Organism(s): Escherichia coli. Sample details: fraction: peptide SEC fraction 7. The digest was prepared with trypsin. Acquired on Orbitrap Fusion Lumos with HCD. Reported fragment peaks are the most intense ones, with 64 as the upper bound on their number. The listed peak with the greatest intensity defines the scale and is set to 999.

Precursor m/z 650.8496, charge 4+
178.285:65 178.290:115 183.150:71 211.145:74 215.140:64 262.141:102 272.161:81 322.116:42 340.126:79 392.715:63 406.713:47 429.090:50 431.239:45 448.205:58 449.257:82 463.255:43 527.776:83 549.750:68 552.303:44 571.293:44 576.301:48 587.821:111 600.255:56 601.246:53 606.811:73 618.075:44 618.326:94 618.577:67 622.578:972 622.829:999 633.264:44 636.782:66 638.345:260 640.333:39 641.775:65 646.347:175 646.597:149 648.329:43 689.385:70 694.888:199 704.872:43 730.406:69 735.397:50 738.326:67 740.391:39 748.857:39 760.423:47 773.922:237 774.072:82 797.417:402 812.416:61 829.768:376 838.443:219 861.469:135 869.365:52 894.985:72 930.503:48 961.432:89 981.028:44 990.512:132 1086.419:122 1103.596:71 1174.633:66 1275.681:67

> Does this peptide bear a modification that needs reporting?
Nope.

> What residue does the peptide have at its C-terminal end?
Residue: lysine (K).

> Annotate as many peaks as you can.
y2 (262.141); y4 (448.205); y5 (576.301); y6 (689.385); y7 (760.423); y8 (861.469); y8++ (431.239); y9 (990.512); y10 (1103.596); y10++ (552.303); y11 (1174.633); y11++ (587.821); y12 (1275.681); y12++ (638.345); y13++ (694.888); y14++ (730.406); y15++ (773.922); y16++ (838.443); y17++ (894.985); y18++ (930.503); y19++ (981.028); y21+++ (735.397); y23+++ (797.417); y24+++ (829.768); y24++++ (622.578); b2 (211.145); b6 (640.333); b8 (812.416); b8++ (406.713); b9++ (463.255); b10++ (527.776); b11++ (571.293); b12++ (606.811); b14-H2O++ (704.872); b15-H2O++ (740.391); a2 (183.150); precursor-H2O++++ (646.347); precursor-NH3++++ (646.597); internal LT (215.140); internal SAL (272.161); y24++++ isotope (622.829)

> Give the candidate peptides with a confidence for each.
- LPADDKTAIESALTALETALKGEDK (firm)